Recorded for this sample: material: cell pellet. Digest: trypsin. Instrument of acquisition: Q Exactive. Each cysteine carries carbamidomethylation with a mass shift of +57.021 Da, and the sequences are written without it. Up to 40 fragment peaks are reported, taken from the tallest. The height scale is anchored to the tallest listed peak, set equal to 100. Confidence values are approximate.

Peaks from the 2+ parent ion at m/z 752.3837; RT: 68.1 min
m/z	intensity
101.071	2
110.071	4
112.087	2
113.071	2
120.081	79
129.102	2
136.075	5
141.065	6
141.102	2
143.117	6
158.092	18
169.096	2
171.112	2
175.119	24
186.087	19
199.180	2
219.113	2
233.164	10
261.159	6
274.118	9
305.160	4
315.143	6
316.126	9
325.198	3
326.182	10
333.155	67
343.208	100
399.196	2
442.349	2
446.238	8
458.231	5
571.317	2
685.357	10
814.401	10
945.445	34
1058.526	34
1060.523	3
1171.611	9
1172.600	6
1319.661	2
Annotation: {"y(1) +R": 175.119, "y(3) +PA": 343.208, "y(4) +D": 458.231, "y(5) +L": 571.317, "y(6) +N": 685.357, "y(7) +E": 814.401, "y(8) +M": 945.445, "y(9) +I": 1058.526, "y(10) +I": 1171.611, "b(2) +NA": 186.087, "b(3) +F": 333.155, "b(4) +I": 446.238, "y(3)-18": 325.198, "y(3)-17": 326.182, "y(7)-17(2+)": 399.196, "b(3)-18": 315.143, "b(3)-17": 316.126, "a(2)": 158.092, "a(3)": 305.160, "internal PA-28": 141.102, "internal PA": 169.096, "internal AF": 219.113, "internal FI-28": 233.164, "internal FI": 261.159, "immonium R-17": 112.087, "immonium F": 120.081}
Assignment: NAFIIMENLDPAR [almost certain, 99%]
Modified residues: none; Molecular formula: C66H106N18O20S; Calculated monoisotopic mass: 1502.7551 Da; Cleavages seen: 10 of 12; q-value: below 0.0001; Measured neutral mass: 1502.753 Da